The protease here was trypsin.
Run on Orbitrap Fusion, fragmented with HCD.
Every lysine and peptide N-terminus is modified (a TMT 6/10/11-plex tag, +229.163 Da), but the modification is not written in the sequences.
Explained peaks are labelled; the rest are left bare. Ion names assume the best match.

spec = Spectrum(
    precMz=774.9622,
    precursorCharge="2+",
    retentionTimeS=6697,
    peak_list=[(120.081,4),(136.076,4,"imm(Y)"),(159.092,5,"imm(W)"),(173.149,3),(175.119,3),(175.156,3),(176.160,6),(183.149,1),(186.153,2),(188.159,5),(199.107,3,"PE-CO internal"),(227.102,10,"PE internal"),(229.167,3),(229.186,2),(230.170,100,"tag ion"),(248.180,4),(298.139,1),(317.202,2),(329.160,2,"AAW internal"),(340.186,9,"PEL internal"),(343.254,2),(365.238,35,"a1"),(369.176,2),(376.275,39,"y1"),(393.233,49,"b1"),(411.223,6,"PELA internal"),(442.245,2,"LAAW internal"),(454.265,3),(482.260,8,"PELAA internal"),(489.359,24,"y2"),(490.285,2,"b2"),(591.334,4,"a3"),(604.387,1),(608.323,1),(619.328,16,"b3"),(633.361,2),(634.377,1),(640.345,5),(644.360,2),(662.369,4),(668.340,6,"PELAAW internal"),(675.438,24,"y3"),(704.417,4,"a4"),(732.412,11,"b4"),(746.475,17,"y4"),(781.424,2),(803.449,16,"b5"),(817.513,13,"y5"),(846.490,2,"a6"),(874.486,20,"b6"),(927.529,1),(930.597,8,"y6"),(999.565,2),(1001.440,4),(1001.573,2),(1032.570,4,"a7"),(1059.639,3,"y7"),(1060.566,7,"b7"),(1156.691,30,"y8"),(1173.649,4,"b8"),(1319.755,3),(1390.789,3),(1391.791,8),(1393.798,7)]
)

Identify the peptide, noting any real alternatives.
YPELAAWIK (0.99)

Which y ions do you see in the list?
y1, y2, y3, y4, y5, y6, y7 and y8.